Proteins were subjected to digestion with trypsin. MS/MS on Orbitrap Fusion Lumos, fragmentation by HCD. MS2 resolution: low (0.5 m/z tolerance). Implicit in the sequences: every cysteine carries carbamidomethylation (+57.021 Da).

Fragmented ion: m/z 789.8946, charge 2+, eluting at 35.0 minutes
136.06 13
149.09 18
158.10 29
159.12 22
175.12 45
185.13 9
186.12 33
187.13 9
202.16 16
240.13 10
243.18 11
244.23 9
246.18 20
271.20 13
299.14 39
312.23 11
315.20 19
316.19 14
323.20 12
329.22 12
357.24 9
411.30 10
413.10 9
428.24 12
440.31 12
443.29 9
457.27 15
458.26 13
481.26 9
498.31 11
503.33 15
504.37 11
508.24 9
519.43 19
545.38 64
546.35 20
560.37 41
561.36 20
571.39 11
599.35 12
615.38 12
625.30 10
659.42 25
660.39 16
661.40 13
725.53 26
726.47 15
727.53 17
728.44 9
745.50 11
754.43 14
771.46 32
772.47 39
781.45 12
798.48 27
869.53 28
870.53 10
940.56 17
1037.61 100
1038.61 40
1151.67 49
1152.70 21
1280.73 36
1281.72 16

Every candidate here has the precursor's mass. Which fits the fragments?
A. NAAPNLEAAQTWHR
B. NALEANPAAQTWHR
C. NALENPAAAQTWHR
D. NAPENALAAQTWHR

The answer is C. b and y ions matched in the spectrum: 10 for A, 13 for B, 16 for C and 9 for D.

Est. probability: 99%
Labelled peaks:
| m/z | ion |
|---|---|
| 158.10 | a2 or y1-NH3 |
| 159.12 | immonium W |
| 175.12 | y1 |
| 186.12 | b2 |
| 271.20 | a3 |
| 299.14 | b3 |
| 312.23 | y2 |
| 411.30 | b4-NH3 |
| 428.24 | b4 |
| 481.26 | y3-NH3 |
| 498.31 | y3 |
| 519.43 | y9 2+ |
| 599.35 | y4 |
| 727.53 | y5 |
| 728.44 | y5 isotope |
| 798.48 | y6 |
| 869.53 | y7 |
| 870.53 | y7 isotope |
| 940.56 | y8 |
| 1037.61 | y9 |
| 1038.61 | y9 isotope |
| 1151.67 | y10 |
| 1152.70 | y10 isotope |
| 1280.73 | y11 |
| 1281.72 | y11 isotope |